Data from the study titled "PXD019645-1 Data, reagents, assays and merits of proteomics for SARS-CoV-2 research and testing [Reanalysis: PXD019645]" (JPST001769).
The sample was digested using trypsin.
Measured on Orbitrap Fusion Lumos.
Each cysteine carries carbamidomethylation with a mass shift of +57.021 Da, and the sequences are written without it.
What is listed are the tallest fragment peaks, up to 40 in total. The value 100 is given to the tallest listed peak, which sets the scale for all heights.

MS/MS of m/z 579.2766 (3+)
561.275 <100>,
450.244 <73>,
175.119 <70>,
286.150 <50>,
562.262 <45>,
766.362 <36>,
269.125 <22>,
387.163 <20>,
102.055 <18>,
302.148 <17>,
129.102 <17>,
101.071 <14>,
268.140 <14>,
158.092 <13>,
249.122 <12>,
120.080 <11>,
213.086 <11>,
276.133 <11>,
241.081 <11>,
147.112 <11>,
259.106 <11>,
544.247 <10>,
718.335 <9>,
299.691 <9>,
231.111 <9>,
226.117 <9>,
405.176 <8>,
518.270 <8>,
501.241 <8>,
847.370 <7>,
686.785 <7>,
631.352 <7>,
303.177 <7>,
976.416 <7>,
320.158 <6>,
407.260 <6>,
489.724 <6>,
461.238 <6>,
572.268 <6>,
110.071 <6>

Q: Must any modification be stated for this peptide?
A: No modifications to list.

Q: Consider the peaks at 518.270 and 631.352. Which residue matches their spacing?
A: Measured gap 113.082 versus residue mass 113.084: a match to leucine or isoleucine (L/I).

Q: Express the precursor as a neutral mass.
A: That works out to 1734.808 Da: (m/z − 1.00728) × 3.

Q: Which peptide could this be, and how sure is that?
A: KNFQLEEEEQNEAK
Certainty: almost certain, 99%

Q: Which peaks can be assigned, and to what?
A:
mz,ion
101.071,imm Q
102.055,imm E
120.080,imm F
129.102,y(1)-18
147.112,y(1)
226.117,b(2)-17
461.238,y(4)
501.241,b(4)-17
518.270,b(4)
572.268,y(5)-17
631.352,b(5)
718.335,y(6)
847.370,y(7)
976.416,y(8)

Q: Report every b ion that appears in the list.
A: b4 and b5.

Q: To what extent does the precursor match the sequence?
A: Calculation gives m/z 579.2760, hence an error of +1.1 ppm.

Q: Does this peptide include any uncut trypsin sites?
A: Yes, 1: after K1.

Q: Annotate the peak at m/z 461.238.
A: The peak at m/z 461.238 is y(4): the last 4 residues (NEAK), charge 1+.